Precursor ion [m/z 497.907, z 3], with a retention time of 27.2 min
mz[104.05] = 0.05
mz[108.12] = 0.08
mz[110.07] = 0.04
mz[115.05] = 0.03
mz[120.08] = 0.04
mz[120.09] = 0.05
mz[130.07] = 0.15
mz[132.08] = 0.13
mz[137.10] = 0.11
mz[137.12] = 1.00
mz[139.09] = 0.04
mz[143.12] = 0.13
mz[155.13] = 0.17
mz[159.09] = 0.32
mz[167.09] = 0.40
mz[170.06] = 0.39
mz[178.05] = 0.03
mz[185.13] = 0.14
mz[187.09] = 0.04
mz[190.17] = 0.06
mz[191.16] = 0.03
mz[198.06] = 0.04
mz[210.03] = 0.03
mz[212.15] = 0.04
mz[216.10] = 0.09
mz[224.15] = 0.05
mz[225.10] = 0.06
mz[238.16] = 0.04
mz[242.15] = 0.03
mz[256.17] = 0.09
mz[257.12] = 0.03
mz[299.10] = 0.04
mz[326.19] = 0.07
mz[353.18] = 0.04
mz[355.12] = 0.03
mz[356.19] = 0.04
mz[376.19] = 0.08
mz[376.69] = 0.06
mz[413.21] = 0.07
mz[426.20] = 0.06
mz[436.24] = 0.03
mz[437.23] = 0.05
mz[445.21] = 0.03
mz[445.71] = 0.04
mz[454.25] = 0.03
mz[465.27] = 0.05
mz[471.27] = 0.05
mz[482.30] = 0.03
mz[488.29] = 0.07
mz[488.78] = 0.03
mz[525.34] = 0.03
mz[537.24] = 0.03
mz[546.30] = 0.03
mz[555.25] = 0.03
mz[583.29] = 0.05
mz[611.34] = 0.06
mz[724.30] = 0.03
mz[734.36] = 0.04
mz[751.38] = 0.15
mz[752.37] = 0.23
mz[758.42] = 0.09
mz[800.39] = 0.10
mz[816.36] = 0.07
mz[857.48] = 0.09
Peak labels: 137.12 [y_1-H2O] | 155.13 [y_1] | 159.09 [W immonium] | 212.15 [y_2] | 326.19 [y_3] | 376.19 [y_7++] | 436.24 [y_4-H2O] | 437.23 [y_4-NH3] | 454.25 [y_4] | 583.29 [y_5] | 724.30 [b_6-NH3] | 734.36 [y_7-NH3] | 751.38 [y_7]
Top hit: WESSK[Label:13C(6)15N(2)]DPAEQNGK[Label:13C(6)15N(2)]
Chance of being right: 99%
Formula: C50[13C]12H94N14[15N]4O24 | Theoretical neutral mass: 1490.6972 Da | From protein: Eukaryotic translation initiation factor 4 gamma 3 (EIF4G3, O43432) | Protein positions: 1549-1561 | Taxon: Homo sapiens | Neutral mass: 1490.699 Da | Residues whose order the peaks leave open: W1-D6, P7-A8

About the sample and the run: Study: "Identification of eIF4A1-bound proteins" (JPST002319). The sample was sourced from Homo sapiens. SILAC labelling (light naive, heavy SBP-eIF4A1); streptavidin pulldown from lysates; pulldowns pooled; LC-MS/MS on Q Exactive. Sample details: strain: HEK293; material: cells; extract: streptavidin pulldown; silac mix: light naive cells vs heavy SBP-tagged eIF4A1-expressing cells. Digest: trypsin. Instrument for these spectra: Q Exactive.